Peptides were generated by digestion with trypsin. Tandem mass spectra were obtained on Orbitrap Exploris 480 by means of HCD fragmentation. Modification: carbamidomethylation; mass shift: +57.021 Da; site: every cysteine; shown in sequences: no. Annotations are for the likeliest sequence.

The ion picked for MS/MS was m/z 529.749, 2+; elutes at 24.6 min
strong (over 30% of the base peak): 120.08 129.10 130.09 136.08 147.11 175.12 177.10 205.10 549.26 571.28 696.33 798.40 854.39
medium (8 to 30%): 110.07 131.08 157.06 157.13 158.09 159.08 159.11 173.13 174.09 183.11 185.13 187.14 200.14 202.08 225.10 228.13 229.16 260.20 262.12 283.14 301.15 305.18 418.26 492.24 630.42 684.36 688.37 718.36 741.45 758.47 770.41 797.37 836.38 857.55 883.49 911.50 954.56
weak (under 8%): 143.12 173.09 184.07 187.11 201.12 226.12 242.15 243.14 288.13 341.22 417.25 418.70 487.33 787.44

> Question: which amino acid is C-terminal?
Arginine, i.e. R.

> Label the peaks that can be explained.
  175.12 y1
  492.24 y4
  549.26 y5
  696.33 y6
  797.37 y7
  854.39 y8
  205.10 b2
  262.12 b3
  158.09 y1-NH3
  836.38 y8-H2O
  418.70 y8-H2O++
  177.10 a2
  120.08 F immonium

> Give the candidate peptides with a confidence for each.
  GFGTFGTSER - 0.99

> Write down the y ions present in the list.
y1, y4, y5, y6, y7 and y8.

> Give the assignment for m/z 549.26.
The signal at m/z 549.26 corresponds to y5, namely the last 5 residues (GTSER), charge 1+.

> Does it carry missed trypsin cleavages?
Zero missed sites.